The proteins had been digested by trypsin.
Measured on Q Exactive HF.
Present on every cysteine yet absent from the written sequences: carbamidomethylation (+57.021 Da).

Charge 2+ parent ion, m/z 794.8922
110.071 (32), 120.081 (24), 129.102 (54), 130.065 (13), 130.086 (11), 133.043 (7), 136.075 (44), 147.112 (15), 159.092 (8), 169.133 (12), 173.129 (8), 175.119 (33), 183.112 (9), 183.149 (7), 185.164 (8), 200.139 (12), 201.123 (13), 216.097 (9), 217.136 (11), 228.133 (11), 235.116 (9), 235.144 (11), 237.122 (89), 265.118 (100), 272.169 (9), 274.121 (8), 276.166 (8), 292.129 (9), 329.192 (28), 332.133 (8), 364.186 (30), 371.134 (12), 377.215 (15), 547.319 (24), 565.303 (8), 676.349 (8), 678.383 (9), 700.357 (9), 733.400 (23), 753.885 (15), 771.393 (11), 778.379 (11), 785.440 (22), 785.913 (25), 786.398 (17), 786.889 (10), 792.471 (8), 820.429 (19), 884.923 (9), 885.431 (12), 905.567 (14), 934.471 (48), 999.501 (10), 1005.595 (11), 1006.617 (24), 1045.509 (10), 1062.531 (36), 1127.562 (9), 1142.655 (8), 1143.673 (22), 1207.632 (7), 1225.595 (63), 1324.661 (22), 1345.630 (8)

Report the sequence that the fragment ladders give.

The precursor is at m/z 794.8922, its charge is 2+, and its neutral mass is 1587.770 Da.

The y series goes from the C-terminus, and its starting value is water plus a proton (19.018):
y1 175.119: +156.101 = R
y2 276.166: +101.047 = T
y3 377.215: +101.049 = T
y5 547.319: +170.104 = a gap that may be A + V, or G + L/I (this step gives no order)
y6 733.400: +186.081 = W
y7 820.429: +87.029 = S
y8 934.471: +114.042 = N
y9 1062.531: +128.060 = Q
y10 1225.595: +163.064 = Y
y11 1324.661: +99.066 = V
From the last y ion to the whole peptide (MH+): 264.12 = a gap that may be T + Y (this step gives no order)

Beginning at a proton (1.007), read the b ions from the N-terminus:
b2 265.118: +264.111 = a gap that may be T + Y (this step gives no order)
b3 364.186: +99.068 = V

Reading, N- to C-terminus: {264.111}VYQNSW{170.104}TTR (unresolved stretches are given as masses).

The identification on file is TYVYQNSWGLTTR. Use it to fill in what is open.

264.111 = TY (calculated 264.111)
170.104 = GL (calculated 170.106)
Peptide mass: 1587.768 Da (calculated).

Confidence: very strong, 99%
Fragment assignments:
m/z 136.075: Imm-Y
m/z 159.092: Imm-W
m/z 175.119: y1
m/z 237.122: a2
m/z 265.118: b2
m/z 276.166: y2
m/z 292.129: internal YQ
m/z 364.186: b3
m/z 377.215: y3
m/z 547.319: y5
m/z 733.400: y6
m/z 820.429: y7
m/z 934.471: y8
m/z 1045.509: y9-NH3
m/z 1062.531: y9
m/z 1225.595: y10
m/z 1324.661: y11